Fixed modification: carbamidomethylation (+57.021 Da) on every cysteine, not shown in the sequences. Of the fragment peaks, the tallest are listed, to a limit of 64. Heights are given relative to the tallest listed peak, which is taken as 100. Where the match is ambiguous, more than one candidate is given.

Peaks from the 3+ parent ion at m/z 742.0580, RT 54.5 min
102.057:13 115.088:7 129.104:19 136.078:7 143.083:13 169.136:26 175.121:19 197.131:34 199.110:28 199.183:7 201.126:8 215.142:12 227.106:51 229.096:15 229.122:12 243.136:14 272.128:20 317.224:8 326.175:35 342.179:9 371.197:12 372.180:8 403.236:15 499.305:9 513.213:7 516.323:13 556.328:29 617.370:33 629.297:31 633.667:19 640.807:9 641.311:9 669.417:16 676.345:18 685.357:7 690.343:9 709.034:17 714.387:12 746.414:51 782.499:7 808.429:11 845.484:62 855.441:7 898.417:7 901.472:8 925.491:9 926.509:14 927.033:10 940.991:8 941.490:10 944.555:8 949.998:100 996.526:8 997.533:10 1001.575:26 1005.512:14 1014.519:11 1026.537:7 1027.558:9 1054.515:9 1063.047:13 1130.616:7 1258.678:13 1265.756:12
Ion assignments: 102.057 -> imm. E, 169.136 -> a_2, 175.121 -> y_1, 197.131 -> b_2, 199.110 -> internal PE-CO, 201.126 -> internal VE-CO, 215.142 -> internal TI, 227.106 -> internal PE, 229.122 -> internal VE, 326.175 -> b_3, 403.236 -> y_3, 513.213 -> internal PWND, 516.323 -> y_4, 617.370 -> y_5, 633.667 -> y_17³⁺, 640.807 -> b_12²⁺, 641.311 -> internal PWNDK, 690.343 -> b_13²⁺, 709.034 -> y_19³⁺, 746.414 -> y_6, 808.429 -> y_15²⁺, 845.484 -> y_7, 901.472 -> y_16²⁺, 940.991 -> y_17-H2O²⁺, 941.490 -> y_17-NH3²⁺, 944.555 -> y_8, 949.998 -> y_17²⁺, 1001.575 -> y_9, 1005.512 -> y_18-H2O²⁺, 1014.519 -> y_18²⁺, 1063.047 -> y_19²⁺, 1130.616 -> y_10, 1258.678 -> y_12
Rank 1: VPEPWNDKGAEGVVETIVER (99%)
Calculated mass: 2223.1172 Da
Error: +15.7 ppm
Intensity explained: 66%
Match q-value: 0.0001
From protein: Ribonuclease R (rnr, A0AAW9JXW4)
Location: 119-138
Species: Carnobacterium maltaromaticum
Measured neutral mass: 2223.152 Da

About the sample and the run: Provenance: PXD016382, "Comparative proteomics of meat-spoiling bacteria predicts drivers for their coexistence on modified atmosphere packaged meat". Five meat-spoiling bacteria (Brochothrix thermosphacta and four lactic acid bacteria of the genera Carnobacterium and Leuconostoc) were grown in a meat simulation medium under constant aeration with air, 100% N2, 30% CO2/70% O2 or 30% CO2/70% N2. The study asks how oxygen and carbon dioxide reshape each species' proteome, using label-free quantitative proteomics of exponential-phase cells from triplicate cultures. enzyme=trypsin. Fragmentation: HCD; instrument: Q Exactive HF-X.